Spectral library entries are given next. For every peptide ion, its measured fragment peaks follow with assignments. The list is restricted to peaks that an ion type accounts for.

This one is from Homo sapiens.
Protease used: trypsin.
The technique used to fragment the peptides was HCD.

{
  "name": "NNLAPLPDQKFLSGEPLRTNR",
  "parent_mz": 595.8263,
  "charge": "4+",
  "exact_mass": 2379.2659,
  "peaks": [[141.103,3.9,"AP-CO internal"],[169.098,9.0,"AP internal"],[175.120,2.4,"y1+"],[183.150,26.0,"PL-CO internal"],[201.099,4.2,"a2+"],[211.145,13.1,"PL internal"],[212.067,15.2,"b2-NH3+"],[213.087,3.1,"PD internal"],[228.135,3.2,"NL internal"],[229.094,45.4,"b2+"],[244.093,4.5,"DQ internal"],[282.183,3.7,"LAP internal"],[314.183,2.9,"a3+"],[325.151,11.2,"b3-NH3+"],[341.147,4.8,"PDQ internal"],[342.178,33.9,"b3+"],[378.728,7.3,"y6++"],[396.189,3.3,"b4-NH3+"],[413.216,5.6,"b4+"],[469.244,2.5,"PDQK internal"],[515.277,8.4,"y9++"],[515.953,4.1,"y13+++"],[516.288,5.7,"y13+++ M+1"],[554.298,2.7,"y14+++"],[571.819,11.3,"y10++"],[586.650,89.4,"y15+++"],[624.344,11.0,"y16+++"],[645.354,26.5,"y11++"],[656.695,35.6,"y17+++"],[680.375,32.4,"y18+++"],[709.401,12.0,"y12++"],[764.923,4.3,"y13-NH3++"],[773.429,21.3,"y13++"],[830.944,9.4,"y14++"],[870.465,3.2,"y15-H2O++"],[870.962,8.5,"y15-NH3++"],[879.471,100.0,"y15++"],[936.012,9.7,"y16++"],[984.540,9.7,"y17++"]]
}
Confidence: 0.99

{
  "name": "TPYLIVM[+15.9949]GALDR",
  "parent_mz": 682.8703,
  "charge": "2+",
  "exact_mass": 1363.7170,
  "peaks": [[136.077,77.4,"immonium Y"],[158.094,10.3,"y1-NH3+"],[171.114,29.9,"a2+"],[175.120,71.0,"y1+"],[199.109,15.3,"b2+"],[199.182,9.7,"LI-CO internal"],[227.177,3.6,"LI internal"],[233.130,36.2,"PY-CO internal"],[247.111,2.6,"VM[+15.9949] internal"],[249.162,25.8,"YL-CO internal"],[261.125,45.3,"PY internal"],[277.156,20.0,"YL internal"],[290.148,4.0,"y2+"],[344.163,24.6,"b3-H2O+"],[362.173,61.9,"b3+"],[374.210,36.9,"PYL internal"],[386.211,3.1,"y3-NH3+"],[390.242,4.3,"YLI internal"],[403.234,9.0,"y3+"],[447.265,16.8,"a4+"],[457.250,13.3,"b4-H2O+"],[474.273,7.8,"y4+"],[475.259,38.6,"b4+"],[487.298,3.7,"PYLI internal"],[531.293,46.2,"y5+"],[560.348,8.0,"a5+"],[570.332,10.6,"b5-H2O+"],[588.341,11.0,"b5+"],[614.331,47.9,"y6-CH4SO+"],[678.330,28.8,"y6+"],[713.400,100.0,"y7-CH4SO+"],[733.397,3.2,"PYLIVM[+15.9949] internal"],[777.398,48.7,"y7+"],[826.484,86.1,"y8-CH4SO+"],[890.482,45.9,"y8+"],[939.571,45.2,"y9-CH4SO+"],[1003.563,19.6,"y9+"],[1102.630,25.0,"y10-CH4SO+"],[1166.635,12.0,"y10+"]]
}
Confidence: 0.99

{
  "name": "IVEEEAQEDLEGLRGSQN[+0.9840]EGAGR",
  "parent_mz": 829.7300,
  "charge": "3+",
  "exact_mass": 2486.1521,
  "peaks": [[101.071,16.5,"immonium Q"],[102.055,25.7,"immonium E"],[129.065,14.6,"GA internal"],[158.092,10.7,"y1-NH3+"],[175.118,39.6,"y1+"],[185.164,99.7,"a2+"],[201.086,13.1,"EA internal"],[201.122,20.4,"VE-CO internal"],[213.158,53.1,"b2+"],[229.117,12.6,"VE internal"],[231.096,9.5,"EE-CO internal"],[241.080,31.9,"EE-H2O internal"],[259.090,18.5,"EE internal"],[342.200,10.1,"b3+"],[360.196,25.1,"y4+"],[489.238,100.0,"y5+"],[601.791,24.7,"y12++"],[604.264,16.1,"y6+"],[666.316,13.6,"y13++"],[722.853,48.2,"y14++"],[780.370,25.8,"y15++"],[844.898,24.5,"y16++"],[900.405,25.0,"y17-NH3++"],[908.919,23.2,"y17++"],[944.435,46.9,"y18++"],[1000.444,12.9,"y19-NH3++"],[1008.954,22.2,"y19++"],[1073.479,21.9,"y20++"],[1128.989,13.9,"y21-H2O++"],[1137.998,31.6,"y21++"],[1138.500,49.9,"y21++ M+1"]]
}
Confidence: 0.90

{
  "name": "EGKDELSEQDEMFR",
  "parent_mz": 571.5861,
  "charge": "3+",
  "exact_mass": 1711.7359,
  "peaks": [[101.071,19.4,"immonium Q"],[102.055,63.0,"a1+"],[120.081,14.5,"immonium F"],[175.119,25.1,"y1+"],[189.088,11.8,"SE-CO internal"],[199.071,23.2,"SE-H2O internal"],[215.138,7.8,"EL-CO internal"],[217.082,26.8,"SE internal"],[243.133,6.5,"EL internal"],[244.094,8.3,"QD internal"],[245.076,15.4,"DE internal"],[322.187,33.6,"y2+"],[371.174,9.8,"b7-H2O++"],[404.179,15.9,"y6-H2O++"],[412.181,15.4,"b4-H2O+"],[453.227,33.6,"y3+"],[469.190,5.9,"y7-NH3++"],[541.225,26.2,"b5-H2O+"],[559.234,10.6,"b5+"],[564.260,6.8,"y4-H2O+"],[582.269,42.0,"y4+"],[654.309,33.7,"b6-H2O+"],[672.316,14.2,"b6+"],[679.288,6.5,"y5-H2O+"],[697.296,100.0,"y5+"],[741.338,12.2,"b7-H2O+"],[759.349,11.4,"b7+"],[807.349,9.1,"y6-H2O+"],[808.326,33.7,"y6-NH3+"],[825.355,52.3,"y6+"],[870.380,6.7,"b8-H2O+"],[936.381,8.7,"y7-H2O+"],[954.394,13.4,"y7+"],[1041.423,9.1,"y8+"]]
}
Confidence: 0.99

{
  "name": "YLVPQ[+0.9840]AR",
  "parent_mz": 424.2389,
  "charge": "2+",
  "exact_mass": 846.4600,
  "peaks": [[136.076,51.4,"immonium Y"],[158.093,2.3,"y1-NH3+"],[175.120,11.8,"y1+"],[197.129,2.6,"VP internal"],[199.109,2.6,"PQ[+0.9840]-CO internal"],[227.103,3.5,"PQ[+0.9840] internal"],[229.130,1.9,"y2-NH3+"],[236.630,11.2,"y4++"],[246.157,37.9,"y2+"],[249.160,77.9,"a2+"],[277.155,55.7,"b2+"],[286.165,2.7,"y5++"],[298.140,1.6,"PQ[+0.9840]A internal"],[375.197,3.0,"y3+"],[454.242,2.2,"y4-H2O+"],[455.226,6.6,"y4-NH3+"],[472.253,100.0,"y4+"],[554.295,2.6,"y5-NH3+"],[571.322,60.3,"y5+"],[684.406,12.8,"y6+"]]
}
Confidence: 0.99